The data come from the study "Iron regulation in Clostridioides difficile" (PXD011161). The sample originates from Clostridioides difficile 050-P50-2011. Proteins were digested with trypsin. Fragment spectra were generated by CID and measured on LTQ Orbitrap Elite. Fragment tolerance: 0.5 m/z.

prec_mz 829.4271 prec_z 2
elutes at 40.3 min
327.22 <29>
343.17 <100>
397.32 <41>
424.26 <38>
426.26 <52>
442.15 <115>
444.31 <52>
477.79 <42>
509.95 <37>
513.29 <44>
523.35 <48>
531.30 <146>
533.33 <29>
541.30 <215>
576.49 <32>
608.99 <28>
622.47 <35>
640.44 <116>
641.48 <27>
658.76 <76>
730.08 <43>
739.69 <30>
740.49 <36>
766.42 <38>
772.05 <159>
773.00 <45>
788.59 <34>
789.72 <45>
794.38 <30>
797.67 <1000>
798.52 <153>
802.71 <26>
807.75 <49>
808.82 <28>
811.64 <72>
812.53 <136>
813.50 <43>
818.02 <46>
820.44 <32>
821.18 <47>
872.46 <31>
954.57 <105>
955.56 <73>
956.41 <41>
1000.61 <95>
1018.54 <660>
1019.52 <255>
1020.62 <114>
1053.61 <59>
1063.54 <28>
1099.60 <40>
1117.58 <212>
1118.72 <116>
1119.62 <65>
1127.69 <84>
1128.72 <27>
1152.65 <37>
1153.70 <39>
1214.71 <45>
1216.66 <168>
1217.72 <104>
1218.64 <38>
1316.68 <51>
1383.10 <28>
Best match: DGGLVVVPM(+15.99)KDSPAEK
Match confidence: near certain, 99%
Modified residues: oxidation on M9
Mass error: +0.2 ppm
Share of listed intensity explained: 49%
Backbone bonds with an ion: 7 of 15
Measured neutral mass: 1656.840 Da
Interpreted peaks: b4 = 343.17 | b5-H2O = 424.26 | y4-H2O = 426.26 | b5 = 442.15 | y4 = 444.31 | y9^2 = 509.95 | b6-H2O = 523.35 | y5 = 531.30 | b6 = 541.30 | y11^2 = 608.99 | b7-H2O = 622.47 | b7 = 640.44 | b7 iso1 = 641.48 | y15^2 = 772.05 | precursor-H2O^2 = 820.44 | y9 = 1018.54 | y9 iso1 = 1019.52 | y10 = 1117.58 | y10 iso1 = 1118.72 | b11 = 1127.69 | b11 iso1 = 1128.72 | b12 = 1214.71 | y11 = 1216.66 | y11 iso1 = 1217.72